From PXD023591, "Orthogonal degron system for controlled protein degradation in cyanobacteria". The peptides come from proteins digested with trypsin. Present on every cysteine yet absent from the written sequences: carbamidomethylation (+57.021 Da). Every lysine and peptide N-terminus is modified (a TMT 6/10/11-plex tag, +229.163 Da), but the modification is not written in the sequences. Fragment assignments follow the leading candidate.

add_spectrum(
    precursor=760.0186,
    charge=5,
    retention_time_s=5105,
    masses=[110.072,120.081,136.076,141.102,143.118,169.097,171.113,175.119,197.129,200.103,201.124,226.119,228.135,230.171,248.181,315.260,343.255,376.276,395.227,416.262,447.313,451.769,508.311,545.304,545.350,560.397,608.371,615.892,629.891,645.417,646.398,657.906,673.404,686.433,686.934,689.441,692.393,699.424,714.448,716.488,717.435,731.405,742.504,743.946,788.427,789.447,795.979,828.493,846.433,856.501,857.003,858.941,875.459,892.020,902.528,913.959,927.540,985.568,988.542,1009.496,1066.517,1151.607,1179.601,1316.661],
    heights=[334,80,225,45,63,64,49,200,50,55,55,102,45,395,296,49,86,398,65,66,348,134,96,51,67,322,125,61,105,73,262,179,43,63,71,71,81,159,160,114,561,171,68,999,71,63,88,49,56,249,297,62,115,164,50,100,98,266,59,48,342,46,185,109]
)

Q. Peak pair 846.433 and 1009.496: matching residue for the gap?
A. Observed 163.063, residue mass 163.063, matched to tyrosine (Y).

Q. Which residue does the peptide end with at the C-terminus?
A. Arginine (R)

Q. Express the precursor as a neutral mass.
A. 3795.057 Da, i.e. (m/z − 1.00728) × 5.

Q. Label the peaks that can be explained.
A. b11^2+ (743.95) | intact tag (230.17) | y9 (1066.52) | Imm-H (110.07) | b14^2+ M+1 (857.00) | b14^2+ (856.50) | Imm-Y (136.08) | y1 (175.12) | y10 (1179.60) | y6 (731.41) | b15^2+ (892.02) | y11 (1316.66) | b9^2+ (629.89) | PAG internal (226.12) | y16-NH3^2+ (913.96) | b16^2+ (927.54) | b1 (343.26) | b10^2+ M+1 (686.93) | y3 (416.26) | b10^2+ (686.43) | y7 (846.43) | AGA internal (200.10) | y4 (545.30) | a1 (315.26) | y8 (1009.50)

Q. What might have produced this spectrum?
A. IYVTLRPSVLDPAGAAVQTGLQHLGYDSVEQIR
ID confidence: confident
Other possibilities: nothing close

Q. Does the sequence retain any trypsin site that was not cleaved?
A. None.

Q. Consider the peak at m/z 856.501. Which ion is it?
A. The identity of the m/z 856.501 peak is b14^2+: the first 14 residues (IYVTLRPSVLDPAG), charge 2+.

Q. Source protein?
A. Phosphoribosylformylglycinamidine synthase subunit PurS (purS, Q31Q19), residues 8 to 40.